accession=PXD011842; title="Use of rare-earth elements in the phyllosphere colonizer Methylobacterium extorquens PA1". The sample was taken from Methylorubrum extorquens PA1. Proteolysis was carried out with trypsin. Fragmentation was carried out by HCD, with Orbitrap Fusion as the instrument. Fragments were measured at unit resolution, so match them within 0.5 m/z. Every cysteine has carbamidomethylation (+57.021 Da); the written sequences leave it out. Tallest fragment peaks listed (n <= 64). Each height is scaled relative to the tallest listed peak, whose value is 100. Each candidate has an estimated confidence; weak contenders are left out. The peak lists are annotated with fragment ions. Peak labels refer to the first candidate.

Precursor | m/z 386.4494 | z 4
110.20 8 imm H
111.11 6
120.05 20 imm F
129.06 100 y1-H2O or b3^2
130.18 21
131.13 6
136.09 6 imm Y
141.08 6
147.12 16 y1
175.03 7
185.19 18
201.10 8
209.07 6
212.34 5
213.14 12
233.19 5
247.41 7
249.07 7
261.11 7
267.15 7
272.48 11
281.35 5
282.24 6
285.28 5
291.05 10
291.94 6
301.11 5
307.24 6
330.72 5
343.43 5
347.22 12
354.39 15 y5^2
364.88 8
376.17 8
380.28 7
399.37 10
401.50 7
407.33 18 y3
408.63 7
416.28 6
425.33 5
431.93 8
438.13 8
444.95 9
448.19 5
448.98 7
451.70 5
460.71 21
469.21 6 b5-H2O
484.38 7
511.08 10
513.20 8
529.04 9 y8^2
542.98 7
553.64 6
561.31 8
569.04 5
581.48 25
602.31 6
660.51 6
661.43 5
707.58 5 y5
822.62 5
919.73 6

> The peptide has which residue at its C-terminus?
Lysine (K)

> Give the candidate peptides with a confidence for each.
AKGTEHPDYHFIK
Est. probability: 0.99

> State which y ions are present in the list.
y1, y3, y5 and y8.